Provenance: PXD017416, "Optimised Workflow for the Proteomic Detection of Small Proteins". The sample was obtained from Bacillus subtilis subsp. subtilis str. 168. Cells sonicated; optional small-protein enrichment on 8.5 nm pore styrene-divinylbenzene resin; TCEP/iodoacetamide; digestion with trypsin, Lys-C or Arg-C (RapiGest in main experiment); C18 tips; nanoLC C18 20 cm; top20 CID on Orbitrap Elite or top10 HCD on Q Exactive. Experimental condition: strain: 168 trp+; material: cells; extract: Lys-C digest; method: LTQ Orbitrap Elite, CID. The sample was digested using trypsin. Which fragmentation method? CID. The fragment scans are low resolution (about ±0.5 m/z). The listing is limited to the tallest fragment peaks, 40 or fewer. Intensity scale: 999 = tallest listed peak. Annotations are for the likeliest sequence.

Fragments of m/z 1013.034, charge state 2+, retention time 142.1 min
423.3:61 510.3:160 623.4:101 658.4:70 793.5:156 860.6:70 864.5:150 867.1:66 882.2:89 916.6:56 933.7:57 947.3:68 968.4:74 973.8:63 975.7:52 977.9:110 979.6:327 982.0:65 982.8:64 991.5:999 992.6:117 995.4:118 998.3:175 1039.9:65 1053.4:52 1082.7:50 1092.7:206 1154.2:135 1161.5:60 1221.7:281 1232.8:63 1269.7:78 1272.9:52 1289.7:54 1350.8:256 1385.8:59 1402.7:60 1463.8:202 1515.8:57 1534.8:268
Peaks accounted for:
mz,ion
423.3,y3 +FEK
510.3,y4 +S
623.4,y5 +L
793.5,y7 +GL
864.5,y8 +A
979.6,y9 +D
1092.7,y10 +I
1221.7,y11 +E
1350.8,y12 +E
1463.8,y13 +L
1534.8,y14 +A
882.2,y16++ +GK(carb)
933.7,b8
1161.5,b10 +ID
1232.8,b11 +A
1289.7,b12 +G
1402.7,b13 +L
1515.8,b14 +L
658.4,b6-NH3
916.6,b8-NH3
1385.8,b13-NH3
Best match: YVGK(carb)ALEEIDAGLLSFEK
How sure: 45%
Lower-ranked matches: (carb)-YVGKALEEIDAGLLSFEK 45%
The doubt is over which residue is modified.
Observed mass: 2024.053 Da